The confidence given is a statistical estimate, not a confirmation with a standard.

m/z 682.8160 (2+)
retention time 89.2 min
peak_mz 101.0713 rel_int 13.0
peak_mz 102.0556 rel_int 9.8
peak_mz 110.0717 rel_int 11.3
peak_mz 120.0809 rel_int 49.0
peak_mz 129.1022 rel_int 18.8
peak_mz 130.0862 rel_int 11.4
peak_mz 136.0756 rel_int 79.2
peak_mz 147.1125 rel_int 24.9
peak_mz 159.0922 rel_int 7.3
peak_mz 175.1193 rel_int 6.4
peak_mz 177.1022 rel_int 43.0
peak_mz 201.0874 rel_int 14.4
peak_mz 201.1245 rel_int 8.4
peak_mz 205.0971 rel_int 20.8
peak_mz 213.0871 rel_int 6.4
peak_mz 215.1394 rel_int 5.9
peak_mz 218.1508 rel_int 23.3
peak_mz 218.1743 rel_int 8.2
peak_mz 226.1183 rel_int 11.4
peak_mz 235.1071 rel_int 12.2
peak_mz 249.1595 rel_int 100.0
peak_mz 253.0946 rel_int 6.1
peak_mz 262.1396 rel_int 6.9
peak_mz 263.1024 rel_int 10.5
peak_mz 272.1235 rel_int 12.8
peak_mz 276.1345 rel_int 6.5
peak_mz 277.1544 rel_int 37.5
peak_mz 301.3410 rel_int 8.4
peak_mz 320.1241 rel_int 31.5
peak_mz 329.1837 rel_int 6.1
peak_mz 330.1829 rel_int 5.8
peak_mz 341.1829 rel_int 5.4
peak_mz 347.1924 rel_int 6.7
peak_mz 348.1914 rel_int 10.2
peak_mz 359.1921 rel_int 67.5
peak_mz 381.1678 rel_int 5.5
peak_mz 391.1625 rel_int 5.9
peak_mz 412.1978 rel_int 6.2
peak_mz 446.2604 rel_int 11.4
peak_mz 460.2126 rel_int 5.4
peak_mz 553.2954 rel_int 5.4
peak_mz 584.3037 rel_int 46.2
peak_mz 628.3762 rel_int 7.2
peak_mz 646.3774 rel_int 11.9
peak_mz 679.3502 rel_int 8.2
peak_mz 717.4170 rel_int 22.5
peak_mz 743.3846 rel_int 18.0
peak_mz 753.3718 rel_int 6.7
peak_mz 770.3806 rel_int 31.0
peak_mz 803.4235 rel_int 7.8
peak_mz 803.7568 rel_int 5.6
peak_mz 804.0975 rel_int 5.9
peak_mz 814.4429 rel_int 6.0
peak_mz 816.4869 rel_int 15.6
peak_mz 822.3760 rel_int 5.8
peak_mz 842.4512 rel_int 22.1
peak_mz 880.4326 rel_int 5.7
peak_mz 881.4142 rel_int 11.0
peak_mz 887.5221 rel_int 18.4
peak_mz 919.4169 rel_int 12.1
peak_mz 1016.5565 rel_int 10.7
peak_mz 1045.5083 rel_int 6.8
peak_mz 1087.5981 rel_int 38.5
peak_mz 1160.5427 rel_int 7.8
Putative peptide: GFDFQWPQPDK, probability 99%
Matched intensity: 39% | Source protein: Regulator of nonsense transcripts 1 (Upf1, Q9EPU0) | Residues: 740-750 | Protein's organism: Mus musculus
Peaks accounted for:
| m/z | ion |
|---|---|
| 101.0713 | Q immonium |
| 120.0809 | F immonium |
| 129.1022 | y1-H2O |
| 130.0862 | y1-NH3 |
| 147.1125 | y1 |
| 159.0922 | W immonium |
| 177.1022 | a2 |
| 205.0971 | b2 |
| 262.1396 | y2 |
| 320.1241 | b3 |
| 341.1829 | y3-H2O |
| 359.1921 | y3 |
| 391.1625 | int(DFQ) |
| 412.1978 | int(QWP) |
| 584.3037 | y5 |
| 770.3806 | y6 |
| 880.4326 | y7-H2O |
| 881.4142 | y7-NH3 |
| 1045.5083 | y8 |
| 1160.5427 | y9 |

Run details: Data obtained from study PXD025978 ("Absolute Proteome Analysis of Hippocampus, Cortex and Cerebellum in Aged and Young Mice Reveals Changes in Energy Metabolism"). The sample was sourced from Mus musculus. Sample details: strain: C57BL/10J; extract: SDS lysate, MED FASP LysC and trypsin digest. The sample was digested using trypsin. Precursors were fragmented using HCD; instrument: Q Exactive HF.